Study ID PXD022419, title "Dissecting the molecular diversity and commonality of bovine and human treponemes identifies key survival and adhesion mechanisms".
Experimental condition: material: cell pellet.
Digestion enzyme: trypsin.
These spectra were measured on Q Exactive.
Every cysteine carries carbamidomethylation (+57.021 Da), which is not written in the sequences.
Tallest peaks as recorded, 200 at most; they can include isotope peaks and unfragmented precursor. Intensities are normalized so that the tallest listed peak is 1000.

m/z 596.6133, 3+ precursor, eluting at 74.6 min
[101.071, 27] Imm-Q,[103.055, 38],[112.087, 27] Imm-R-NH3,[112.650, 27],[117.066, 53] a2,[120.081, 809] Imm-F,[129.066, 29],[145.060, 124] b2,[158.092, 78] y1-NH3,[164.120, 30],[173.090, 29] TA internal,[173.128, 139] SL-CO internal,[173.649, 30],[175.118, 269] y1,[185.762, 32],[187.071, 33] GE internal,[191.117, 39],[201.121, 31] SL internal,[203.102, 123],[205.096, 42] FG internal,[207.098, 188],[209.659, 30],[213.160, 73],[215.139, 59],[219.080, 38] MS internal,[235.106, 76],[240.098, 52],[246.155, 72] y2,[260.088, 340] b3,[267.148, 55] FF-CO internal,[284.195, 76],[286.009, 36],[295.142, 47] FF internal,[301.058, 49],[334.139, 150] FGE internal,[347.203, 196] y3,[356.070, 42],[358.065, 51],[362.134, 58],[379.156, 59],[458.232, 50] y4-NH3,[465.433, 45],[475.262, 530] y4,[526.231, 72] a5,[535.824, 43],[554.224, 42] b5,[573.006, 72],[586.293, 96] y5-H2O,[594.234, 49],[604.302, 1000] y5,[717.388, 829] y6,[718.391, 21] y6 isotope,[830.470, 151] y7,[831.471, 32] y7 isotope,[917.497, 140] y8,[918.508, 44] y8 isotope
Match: SGDFFGEMSLLEQTAR, very high
PTMs: none
Formula: C77H118N20O27S
Calculated mass: 1786.8196 Da
Precursor error: -0.9 ppm
Intensity explained: 80%
Bonds covered: 11 of 15
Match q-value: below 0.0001
Protein match: diguanylate cyclase (HMPREF9195_00689, A0AA87TFB2)
Precursor neutral mass: 1786.818 Da